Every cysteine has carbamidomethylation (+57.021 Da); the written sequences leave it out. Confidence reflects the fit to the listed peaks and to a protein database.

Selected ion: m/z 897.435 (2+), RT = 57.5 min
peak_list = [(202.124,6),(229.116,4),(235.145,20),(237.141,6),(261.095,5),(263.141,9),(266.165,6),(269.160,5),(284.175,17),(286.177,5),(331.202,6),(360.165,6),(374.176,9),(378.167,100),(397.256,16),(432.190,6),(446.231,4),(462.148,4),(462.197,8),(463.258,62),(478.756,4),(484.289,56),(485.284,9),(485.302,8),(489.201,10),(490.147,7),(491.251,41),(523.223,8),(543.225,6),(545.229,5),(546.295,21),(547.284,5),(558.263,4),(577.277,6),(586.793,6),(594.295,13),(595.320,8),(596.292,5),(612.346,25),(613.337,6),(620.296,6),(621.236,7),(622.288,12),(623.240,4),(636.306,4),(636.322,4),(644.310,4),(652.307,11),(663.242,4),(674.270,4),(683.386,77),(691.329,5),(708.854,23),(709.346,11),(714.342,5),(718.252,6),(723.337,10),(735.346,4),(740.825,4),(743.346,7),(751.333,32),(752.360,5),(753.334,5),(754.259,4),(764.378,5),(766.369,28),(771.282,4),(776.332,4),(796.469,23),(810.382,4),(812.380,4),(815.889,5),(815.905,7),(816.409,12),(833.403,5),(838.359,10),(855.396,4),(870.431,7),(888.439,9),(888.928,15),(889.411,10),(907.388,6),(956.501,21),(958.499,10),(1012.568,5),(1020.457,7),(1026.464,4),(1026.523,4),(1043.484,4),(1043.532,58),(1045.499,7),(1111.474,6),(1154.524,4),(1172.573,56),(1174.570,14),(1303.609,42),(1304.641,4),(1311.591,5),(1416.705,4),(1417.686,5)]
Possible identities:
* YVDLMESCIAQSIHK (near certain)
Modified residues: only the fixed ones | Molecular formula: C77H124N20O25S2 | Calculated monoisotopic mass: 1792.8488 Da | Share of listed intensity explained: 69% | Cleavages seen: 13 of 14 | Observed mass: 1792.855 Da
Explained peaks: 378.167 -> b3+, 683.386 -> y6+, 463.258 -> a4+, 1043.532 -> y9+, 484.289 -> y4+, 1172.573 -> y10+, 1303.609 -> y11+, 491.251 -> b4+, 751.333 -> b6+, 766.369 -> y13++, 612.346 -> y5+, 708.854 -> y12++, 796.469 -> y7+, 956.501 -> y8+, 235.145 -> a2+, 284.175 -> y2+, 397.256 -> y3+, 888.928 -> prec-NH3++, 594.295 -> a5+, 816.409 -> y14++ iso1, 622.288 -> b5+, 652.307 -> y11++, 489.201 -> int. DLME, 723.337 -> a6+, 838.359 -> b7+, 263.141 -> b2+, 888.439 -> prec-H2O++, 374.176 -> int. LME, 595.320 -> y5-NH3+, 815.905 -> y14++, 1111.474 -> b9+, 586.793 -> y10++, 432.190 -> int. SCIA, 478.756 -> y8++, 1416.705 -> y12+

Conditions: The origin of the sample is Adineta vaga. Conditions of this sample: material: whole animal soluble protein extract. enzyme=trypsin. The data come from timsTOF Pro.